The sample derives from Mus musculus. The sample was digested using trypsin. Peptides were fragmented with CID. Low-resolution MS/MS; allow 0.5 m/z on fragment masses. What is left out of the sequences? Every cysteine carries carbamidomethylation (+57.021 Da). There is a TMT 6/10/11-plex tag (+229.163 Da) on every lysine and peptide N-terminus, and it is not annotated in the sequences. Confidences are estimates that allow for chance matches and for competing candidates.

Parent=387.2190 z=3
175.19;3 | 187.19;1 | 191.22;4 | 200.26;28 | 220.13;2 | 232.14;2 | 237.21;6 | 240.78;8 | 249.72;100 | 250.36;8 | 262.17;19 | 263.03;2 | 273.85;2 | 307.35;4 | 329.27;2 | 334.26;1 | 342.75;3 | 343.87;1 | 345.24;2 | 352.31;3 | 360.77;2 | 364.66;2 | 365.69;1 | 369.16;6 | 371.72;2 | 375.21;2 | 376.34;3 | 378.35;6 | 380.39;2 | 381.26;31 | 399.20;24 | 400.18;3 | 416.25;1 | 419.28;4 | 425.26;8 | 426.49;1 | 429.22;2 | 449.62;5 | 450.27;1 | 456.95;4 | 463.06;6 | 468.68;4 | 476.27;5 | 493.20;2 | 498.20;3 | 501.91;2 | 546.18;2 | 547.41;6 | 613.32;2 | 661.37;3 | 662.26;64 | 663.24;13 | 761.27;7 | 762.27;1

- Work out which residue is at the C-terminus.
  It is arginine (R).

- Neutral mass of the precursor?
  1158.635 Da, i.e. (m/z − 1.00728) × 3.

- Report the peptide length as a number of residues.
  Residue count: 8.

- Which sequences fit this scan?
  {"VFADVHSR": "firm, 99%"}

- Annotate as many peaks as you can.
  - 175.19: y1
- 262.17: y2
- 399.20: y3
- 200.26: y3++
- 498.20: y4
- 249.72: y4++
- 613.32: y5
- 307.35: y5++
- 342.75: y6++
- 329.27: b1
- 476.27: b2
- 547.41: b3
- 662.26: b4
- 761.27: b5
- 400.18: y3 isotope
- 663.24: b4 isotope
- 762.27: b5 isotope

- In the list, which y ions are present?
  y1, y2, y3, y4, y5 and y6.

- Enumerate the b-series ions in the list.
  b1, b2, b3, b4 and b5.

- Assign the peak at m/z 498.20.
  The signal at m/z 498.20 corresponds to y4, namely the last 4 residues (VHSR), charge 1+.

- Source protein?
  Protocadherin 17 (Pcdh17, Q5HZI5), residues 1097 to 1104.